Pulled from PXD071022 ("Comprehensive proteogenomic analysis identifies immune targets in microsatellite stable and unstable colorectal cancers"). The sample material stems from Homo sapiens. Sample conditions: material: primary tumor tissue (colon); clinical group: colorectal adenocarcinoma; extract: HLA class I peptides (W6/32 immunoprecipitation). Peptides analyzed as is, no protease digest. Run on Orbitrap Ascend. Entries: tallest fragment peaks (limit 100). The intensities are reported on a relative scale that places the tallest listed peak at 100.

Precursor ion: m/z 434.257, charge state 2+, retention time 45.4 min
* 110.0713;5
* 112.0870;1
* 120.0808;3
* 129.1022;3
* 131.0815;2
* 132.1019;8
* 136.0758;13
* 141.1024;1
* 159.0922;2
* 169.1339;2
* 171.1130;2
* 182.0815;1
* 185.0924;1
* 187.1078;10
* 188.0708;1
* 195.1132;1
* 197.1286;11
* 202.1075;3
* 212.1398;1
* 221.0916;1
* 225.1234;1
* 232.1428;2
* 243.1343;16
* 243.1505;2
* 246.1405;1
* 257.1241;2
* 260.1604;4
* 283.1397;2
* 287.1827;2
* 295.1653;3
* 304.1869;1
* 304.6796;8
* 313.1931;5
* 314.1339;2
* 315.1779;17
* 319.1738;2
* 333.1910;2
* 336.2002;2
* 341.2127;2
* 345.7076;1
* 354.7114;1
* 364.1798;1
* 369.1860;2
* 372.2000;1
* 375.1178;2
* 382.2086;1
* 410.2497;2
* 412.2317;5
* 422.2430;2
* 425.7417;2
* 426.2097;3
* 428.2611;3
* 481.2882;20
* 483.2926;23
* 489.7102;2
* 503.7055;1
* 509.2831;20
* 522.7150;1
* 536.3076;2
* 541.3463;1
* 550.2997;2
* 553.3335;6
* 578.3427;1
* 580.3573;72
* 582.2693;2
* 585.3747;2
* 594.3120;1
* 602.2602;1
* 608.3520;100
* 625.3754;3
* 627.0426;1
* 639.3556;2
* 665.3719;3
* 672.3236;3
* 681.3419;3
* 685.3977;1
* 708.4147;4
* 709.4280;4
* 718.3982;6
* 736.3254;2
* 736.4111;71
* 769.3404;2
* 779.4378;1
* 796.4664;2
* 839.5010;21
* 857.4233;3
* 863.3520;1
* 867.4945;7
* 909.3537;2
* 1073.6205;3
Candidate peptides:
- ASRPPVQI	99%
Modified residues: none | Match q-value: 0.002 | Taxon: Homo sapiens
Marked peaks: 132.1019 (y1) | 260.1604 (y2) | 553.3335 (y5) | 796.4664 (y7) | 315.1779 (b3) | 412.2317 (b4) | 509.2831 (b5) | 608.3520 (b6) | 304.6796 (b6++) | 736.4111 (b7) | 243.1343 (y2-NH3) | 536.3076 (y5-NH3) | 779.4378 (y7-NH3) | 246.1405 (b5-H2O++) | 718.3982 (b7-H2O) | 131.0815 (a2) | 287.1827 (a3) | 481.2882 (a5) | 580.3573 (a6) | 708.4147 (a7) | 425.7417 (precursor-NH3++) | 169.1339 (int. PV-CO) | 195.1132 (int. PP) | 197.1286 (int. PV) | 422.2430 (int. PPVQ) | 112.0870 (R-NH3 immonium)